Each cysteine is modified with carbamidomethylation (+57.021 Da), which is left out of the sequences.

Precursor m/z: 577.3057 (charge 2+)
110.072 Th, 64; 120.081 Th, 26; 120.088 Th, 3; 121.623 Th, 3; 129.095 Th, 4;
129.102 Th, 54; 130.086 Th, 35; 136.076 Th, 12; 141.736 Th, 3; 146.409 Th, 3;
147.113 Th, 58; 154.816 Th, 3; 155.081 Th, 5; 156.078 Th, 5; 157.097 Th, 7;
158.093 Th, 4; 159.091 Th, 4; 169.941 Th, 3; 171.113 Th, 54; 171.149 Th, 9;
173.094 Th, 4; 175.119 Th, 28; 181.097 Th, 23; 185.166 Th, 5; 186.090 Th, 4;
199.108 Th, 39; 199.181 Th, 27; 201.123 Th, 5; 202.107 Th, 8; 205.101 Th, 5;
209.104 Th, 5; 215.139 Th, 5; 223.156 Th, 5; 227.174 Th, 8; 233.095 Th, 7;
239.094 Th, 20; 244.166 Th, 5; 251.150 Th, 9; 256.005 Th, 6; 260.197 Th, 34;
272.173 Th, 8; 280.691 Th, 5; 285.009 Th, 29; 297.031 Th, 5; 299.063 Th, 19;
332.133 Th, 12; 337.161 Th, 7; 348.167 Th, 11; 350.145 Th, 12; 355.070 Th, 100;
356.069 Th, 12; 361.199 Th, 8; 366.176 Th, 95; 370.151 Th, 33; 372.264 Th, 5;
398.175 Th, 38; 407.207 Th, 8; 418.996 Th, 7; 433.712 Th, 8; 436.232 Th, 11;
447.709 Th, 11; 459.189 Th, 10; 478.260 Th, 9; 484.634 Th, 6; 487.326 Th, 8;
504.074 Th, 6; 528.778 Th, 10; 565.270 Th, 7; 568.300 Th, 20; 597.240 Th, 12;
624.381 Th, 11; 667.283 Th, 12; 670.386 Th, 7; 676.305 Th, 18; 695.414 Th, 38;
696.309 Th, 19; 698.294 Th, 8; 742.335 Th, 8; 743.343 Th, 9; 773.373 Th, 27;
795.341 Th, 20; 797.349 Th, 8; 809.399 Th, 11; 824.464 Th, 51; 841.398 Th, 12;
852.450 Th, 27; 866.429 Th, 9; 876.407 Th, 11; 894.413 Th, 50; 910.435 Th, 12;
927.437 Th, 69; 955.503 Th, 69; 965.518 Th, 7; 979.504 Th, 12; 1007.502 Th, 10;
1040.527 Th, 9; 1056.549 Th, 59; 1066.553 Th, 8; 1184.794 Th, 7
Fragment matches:
  147.11 y1 +K
  260.20 y2 +I
  487.33 y4 +QV
  624.38 y5 +H
  695.41 y6 +A
  824.46 y7 +E
  955.50 y8 +M
  478.26 y8++
  1056.55 y9 +T
  528.78 y9++
  199.11 b2 +PT
  459.19 b4 +ME
  667.28 b6 +AH
  795.34 b7 +Q
  398.18 b7++
  894.41 b8 +V
  447.71 b8++
  1007.50 b9 +I
  129.10 y1-H2O
  130.09 y1-NH3
  181.10 b2-H2O
  876.41 b8-H2O
  171.11 a2
  979.50 a9
  568.30 precursor-H2O++
  205.10 int TM-CO
  209.10 int AH
  233.10 int TM
  337.16 int AHQ
  436.23 int AHQV
  110.07 immonium H
Matches: {"PTMEAHQVIK": "near certain"}
Modified residues: none
Formula: C50H84N14O15S
Mass error: +0.6 ppm
Protein match: E3 ubiquitin-protein ligase MYCBP2 (MYCBP2, O75592)
Protein positions: 3336-3345
Stretches of unproven order: none

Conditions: Species of origin: Homo sapiens. Ion dissociation was performed by HCD.